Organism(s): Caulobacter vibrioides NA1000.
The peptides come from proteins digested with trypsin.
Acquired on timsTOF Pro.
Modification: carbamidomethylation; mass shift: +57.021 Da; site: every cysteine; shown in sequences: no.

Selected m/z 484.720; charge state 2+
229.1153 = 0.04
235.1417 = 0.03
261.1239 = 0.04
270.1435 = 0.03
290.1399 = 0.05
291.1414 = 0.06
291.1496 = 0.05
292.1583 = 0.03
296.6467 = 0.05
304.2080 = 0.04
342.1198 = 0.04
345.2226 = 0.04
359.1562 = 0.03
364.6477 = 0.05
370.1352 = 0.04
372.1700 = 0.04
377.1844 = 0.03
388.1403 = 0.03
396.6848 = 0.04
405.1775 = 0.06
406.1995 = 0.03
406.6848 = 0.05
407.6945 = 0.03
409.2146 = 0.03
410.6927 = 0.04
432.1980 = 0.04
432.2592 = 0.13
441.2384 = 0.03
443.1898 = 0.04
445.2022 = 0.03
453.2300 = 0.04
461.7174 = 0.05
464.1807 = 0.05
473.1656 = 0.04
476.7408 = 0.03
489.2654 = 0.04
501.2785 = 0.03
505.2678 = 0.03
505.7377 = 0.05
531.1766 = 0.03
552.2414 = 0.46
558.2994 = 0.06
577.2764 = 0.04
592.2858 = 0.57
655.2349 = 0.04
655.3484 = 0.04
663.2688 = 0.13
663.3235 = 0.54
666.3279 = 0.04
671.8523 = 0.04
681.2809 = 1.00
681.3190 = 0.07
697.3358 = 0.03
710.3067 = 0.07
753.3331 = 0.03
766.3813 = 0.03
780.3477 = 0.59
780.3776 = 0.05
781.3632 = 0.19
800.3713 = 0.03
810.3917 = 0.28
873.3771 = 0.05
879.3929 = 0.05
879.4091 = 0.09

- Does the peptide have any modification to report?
  No.

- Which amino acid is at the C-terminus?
  Arginine, symbol R.

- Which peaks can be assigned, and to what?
  y3 = 405.1775, y4 = 552.2414, y5 = 681.2809, y6 = 780.3477, y3-NH3 = 388.1403, y5-H2O = 663.2688, y7-H2O^2 = 432.1980, b3-H2O = 270.1435

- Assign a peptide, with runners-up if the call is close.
  1. STVEFDDR (99%)

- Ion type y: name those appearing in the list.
  y3, y4, y5 and y6.

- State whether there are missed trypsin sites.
  None were missed.

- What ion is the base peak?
  The peak at m/z 681.2809 is assigned to y5, which represents the last 5 residues (EFDDR), charge 1+.